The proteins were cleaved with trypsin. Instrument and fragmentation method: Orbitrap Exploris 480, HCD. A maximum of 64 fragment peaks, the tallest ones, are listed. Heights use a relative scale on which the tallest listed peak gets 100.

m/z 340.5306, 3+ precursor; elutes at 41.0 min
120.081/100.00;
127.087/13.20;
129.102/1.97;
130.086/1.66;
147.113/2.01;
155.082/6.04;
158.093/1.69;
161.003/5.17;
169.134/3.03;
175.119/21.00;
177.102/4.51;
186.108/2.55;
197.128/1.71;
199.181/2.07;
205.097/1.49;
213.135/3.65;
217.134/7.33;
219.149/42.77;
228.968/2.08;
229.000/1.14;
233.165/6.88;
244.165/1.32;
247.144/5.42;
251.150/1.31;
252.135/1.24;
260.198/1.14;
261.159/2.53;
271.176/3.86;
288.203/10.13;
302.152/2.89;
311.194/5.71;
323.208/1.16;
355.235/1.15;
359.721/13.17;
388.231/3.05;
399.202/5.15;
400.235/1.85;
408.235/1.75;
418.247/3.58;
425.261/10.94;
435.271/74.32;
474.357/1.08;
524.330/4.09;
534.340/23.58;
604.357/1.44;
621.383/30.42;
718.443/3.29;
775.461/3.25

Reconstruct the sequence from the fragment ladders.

The precursor ion at m/z 340.5306 carries charge 3+, so its neutral mass is 1018.570 Da.

The y ions, taken from the C-terminus, build up from water plus a proton (19.018):
y1 175.119: +156.101 = R
y2 288.203: +113.084 = L/I
y3 425.261: +137.058 = H
y4 524.330: +99.069 = V
y5 621.383: +97.053 = P
y6 718.443: +97.060 = P
y7 775.461: +57.018 = G
Last y ion to MH+: 244.12 = a gap that could be F + P, or L/I + M

From the N-terminus, the b series, with one proton (1.007) as its origin:
b 302.152: +301.145 = a gap that this step does not resolve
b 399.202: +97.050 = P

That gives [gap 244.12]GPPVHLR; these steps do not settle the rest. Any L could be I.

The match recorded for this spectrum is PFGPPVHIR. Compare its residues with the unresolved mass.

PF weighs 244.121, for the gap of 244.12.
Whole peptide: calculated 1018.571 Da, measured 1018.570.

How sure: confident
Ions assigned: 175.12 = y1, 288.20 = y2, 425.26 = y3, 213.14 = y3^2, 524.33 = y4, 621.38 = y5, 311.19 = y5^2, 718.44 = y6, 359.72 = y6^2, 775.46 = y7, 388.23 = y7^2, 302.15 = b3, 399.20 = b4, 158.09 = y1-NH3, 271.18 = y2-NH3, 408.24 = y3-NH3, 604.36 = y5-NH3, 217.13 = a2, 127.09 = int. GP-CO, 155.08 = int. GP, 169.13 = int. PV-CO, 177.10 = int. FG-CO, 197.13 = int. PV, 205.10 = int. FG, 251.15 = int. HI, 252.14 = int. GPP, 120.08 = F immonium